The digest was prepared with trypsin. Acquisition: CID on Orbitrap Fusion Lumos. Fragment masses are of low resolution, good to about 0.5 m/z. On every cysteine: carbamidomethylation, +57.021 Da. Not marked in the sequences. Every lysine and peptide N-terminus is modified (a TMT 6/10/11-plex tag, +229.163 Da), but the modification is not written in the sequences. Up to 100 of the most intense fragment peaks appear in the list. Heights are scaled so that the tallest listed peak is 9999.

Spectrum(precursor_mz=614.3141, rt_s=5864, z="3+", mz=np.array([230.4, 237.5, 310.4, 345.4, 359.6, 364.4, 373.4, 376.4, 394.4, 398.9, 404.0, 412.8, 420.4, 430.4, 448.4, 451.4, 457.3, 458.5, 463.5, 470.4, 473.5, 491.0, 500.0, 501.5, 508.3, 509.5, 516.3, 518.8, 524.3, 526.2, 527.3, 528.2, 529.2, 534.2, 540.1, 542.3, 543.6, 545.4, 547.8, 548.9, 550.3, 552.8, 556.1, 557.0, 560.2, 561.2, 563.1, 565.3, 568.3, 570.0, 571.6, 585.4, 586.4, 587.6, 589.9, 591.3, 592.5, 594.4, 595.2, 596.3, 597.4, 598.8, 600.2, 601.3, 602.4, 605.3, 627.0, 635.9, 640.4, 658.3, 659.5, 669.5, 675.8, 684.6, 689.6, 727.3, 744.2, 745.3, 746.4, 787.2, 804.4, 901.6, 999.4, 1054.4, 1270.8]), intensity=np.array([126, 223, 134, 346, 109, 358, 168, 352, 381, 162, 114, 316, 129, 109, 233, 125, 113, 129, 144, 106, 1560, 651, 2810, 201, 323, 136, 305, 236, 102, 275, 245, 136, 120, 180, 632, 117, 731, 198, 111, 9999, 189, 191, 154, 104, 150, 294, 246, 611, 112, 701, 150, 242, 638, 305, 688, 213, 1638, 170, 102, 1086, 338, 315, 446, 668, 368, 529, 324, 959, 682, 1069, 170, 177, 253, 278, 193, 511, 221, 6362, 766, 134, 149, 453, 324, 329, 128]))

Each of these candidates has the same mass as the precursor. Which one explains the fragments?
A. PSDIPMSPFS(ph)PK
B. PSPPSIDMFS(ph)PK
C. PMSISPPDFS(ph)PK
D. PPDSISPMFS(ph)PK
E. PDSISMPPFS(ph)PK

Option: C; peptide: PMSISPPDFS(ph)PK. Matching b and y ions: 9 for A, 7 for B, 16 for C, 8 for D and 11 for E.

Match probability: 99%
Explained peaks: {"y1 +K": 376.4, "y2 +P": 473.5, "y4++ +FS(ph)": 394.4, "y6 +PD": 999.4, "y7++ +P": 548.9, "b4": 658.3, "b5 +S": 745.3, "b8 +PPD": 1054.4, "b9++ +F": 601.3, "y4-H3PO4++": 345.4, "y6-H3PO4": 901.6, "b5-H2O": 727.3, "b10-H3PO4++": 635.9, "y7-H3PO4++ or y6++": 500.0, "y8++ or b9-H2O++": 592.5, "b4 iso1": 659.5, "b5 iso1": 746.4}